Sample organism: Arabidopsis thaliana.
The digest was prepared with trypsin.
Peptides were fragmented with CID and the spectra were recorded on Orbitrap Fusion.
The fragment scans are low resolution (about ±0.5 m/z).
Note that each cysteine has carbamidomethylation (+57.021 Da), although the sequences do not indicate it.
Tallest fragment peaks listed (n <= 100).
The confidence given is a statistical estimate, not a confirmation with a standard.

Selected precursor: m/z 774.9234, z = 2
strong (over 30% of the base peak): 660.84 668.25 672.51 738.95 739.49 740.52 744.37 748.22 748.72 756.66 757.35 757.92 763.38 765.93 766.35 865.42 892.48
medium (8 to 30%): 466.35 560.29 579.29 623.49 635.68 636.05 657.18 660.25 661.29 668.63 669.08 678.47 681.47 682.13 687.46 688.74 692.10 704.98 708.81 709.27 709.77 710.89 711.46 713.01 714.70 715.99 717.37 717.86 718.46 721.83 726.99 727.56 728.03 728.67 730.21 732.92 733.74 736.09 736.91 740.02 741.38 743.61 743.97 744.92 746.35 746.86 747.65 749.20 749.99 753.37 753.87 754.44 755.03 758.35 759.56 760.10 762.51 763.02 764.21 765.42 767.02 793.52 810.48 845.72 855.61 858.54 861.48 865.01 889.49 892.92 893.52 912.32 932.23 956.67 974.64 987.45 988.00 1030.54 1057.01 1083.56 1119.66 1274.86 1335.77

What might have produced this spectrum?
NVTDNIVDVIYKR
Assignment confidence: very high, 99%

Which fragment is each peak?
466.35 y(3) +YKR, 579.29 y(4) +I, 678.47 y(5) +V, 793.52 y(6) +D, 892.48 y(7) +V, 1119.66 y(9) +NI, 1335.77 y(11) +TD, 668.25 y(11)++, 1083.56 b(10), 765.93 prec-H2O++

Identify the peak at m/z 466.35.
That peak, m/z 466.35, is y(3): the last 3 residues (YKR), charge 1+.

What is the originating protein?
Pyrophosphate--fructose 6-phosphate 1-phosphotransferase subunit beta 2 (PFP-BETA2, F4JGR5), residues 311 to 323 (not unique: other genes encoding it, 1).

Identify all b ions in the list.
b10.